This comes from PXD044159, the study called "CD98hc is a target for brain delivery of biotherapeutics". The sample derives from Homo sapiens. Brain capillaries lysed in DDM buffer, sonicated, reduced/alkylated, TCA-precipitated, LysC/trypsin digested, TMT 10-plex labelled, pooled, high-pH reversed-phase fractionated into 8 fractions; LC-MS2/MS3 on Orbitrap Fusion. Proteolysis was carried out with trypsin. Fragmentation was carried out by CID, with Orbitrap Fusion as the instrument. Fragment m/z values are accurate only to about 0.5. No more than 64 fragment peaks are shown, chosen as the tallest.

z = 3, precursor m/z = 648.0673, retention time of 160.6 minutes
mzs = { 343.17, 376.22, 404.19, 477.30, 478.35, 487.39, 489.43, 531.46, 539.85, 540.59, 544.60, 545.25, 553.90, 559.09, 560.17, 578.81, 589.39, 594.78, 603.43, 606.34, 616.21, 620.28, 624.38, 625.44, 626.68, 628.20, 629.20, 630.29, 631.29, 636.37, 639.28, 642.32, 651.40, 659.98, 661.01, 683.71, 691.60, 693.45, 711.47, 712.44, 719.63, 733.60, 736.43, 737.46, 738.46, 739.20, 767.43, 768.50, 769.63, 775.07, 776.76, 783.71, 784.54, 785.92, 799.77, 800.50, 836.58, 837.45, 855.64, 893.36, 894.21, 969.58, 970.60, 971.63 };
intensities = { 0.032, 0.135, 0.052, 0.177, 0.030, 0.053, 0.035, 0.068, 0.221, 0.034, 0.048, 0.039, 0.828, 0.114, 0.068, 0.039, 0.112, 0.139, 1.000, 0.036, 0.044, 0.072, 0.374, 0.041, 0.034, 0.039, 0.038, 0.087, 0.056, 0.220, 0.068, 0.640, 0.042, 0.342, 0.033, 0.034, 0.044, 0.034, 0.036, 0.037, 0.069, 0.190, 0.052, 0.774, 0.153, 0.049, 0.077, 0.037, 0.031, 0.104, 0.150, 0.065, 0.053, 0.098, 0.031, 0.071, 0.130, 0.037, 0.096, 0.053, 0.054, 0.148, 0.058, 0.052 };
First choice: (+229.16)-ILQSIANHVLFTK(+229.16)
Match confidence: 99%
Close rivals: none in contention
Chemical formula: C85[13C]8H154N20[15N]2O22 | Mass error: -0.8 ppm | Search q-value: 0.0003 | Precursor neutral mass: 1941.180 Da | Residues whose order the peaks leave open: L2-S4, I5-A6
Ion assignments: 603.43 (b9^2); 553.90 (b8^2); 737.46 (y4); 642.32 (prec-18^3); 624.38 (y3); 659.98 (b10^2); 636.37 (y9^2); 733.60 (b11^2); 477.30 (y2); 738.46 (y4+i); 969.58 (b7); 376.22 (y1); 836.58 (y5); 775.07 (b12-18^2); 855.64 (b6); 767.43 (b5-17); 800.50 (y12^2); 970.60 (b7+i); 487.39 (y6^2); 625.44 (y3+i); 837.45 (y5+i); 768.50 (b5-17+i); 606.34 (y3-18); 343.17 (b1); 478.35 (y2+i)